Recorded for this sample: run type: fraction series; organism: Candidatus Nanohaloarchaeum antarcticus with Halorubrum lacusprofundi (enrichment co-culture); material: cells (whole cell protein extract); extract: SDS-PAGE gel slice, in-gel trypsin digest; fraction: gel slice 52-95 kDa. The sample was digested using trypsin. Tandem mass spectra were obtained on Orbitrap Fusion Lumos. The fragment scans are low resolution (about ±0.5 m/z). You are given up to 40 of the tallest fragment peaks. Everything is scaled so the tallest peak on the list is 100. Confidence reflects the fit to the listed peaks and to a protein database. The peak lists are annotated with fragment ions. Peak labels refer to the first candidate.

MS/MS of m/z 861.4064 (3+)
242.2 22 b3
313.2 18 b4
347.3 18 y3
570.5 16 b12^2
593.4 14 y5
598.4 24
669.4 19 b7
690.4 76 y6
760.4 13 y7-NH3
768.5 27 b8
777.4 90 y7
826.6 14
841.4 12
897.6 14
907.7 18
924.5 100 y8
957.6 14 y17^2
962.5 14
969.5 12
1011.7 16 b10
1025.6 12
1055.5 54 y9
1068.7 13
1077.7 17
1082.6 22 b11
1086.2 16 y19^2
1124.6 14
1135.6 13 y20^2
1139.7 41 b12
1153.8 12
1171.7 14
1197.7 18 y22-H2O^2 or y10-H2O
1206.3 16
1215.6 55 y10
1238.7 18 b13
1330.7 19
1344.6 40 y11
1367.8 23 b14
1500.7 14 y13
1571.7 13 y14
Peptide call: AVAAVEQVKDAGVEC(cam)MFSPMDATR
Conf.: confident
Alternatives: none in contention
Elemental formula: C108H176N30O37S3
Precursor error: -0.0 ppm
Intensity explained: 77%
Bonds covered: 16 of 23
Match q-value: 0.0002
Precursor neutral mass: 2581.197 Da
Residues whose order the peaks leave open: A1-A3, E6-Q7, K9-D10, M20-D21, A22-R24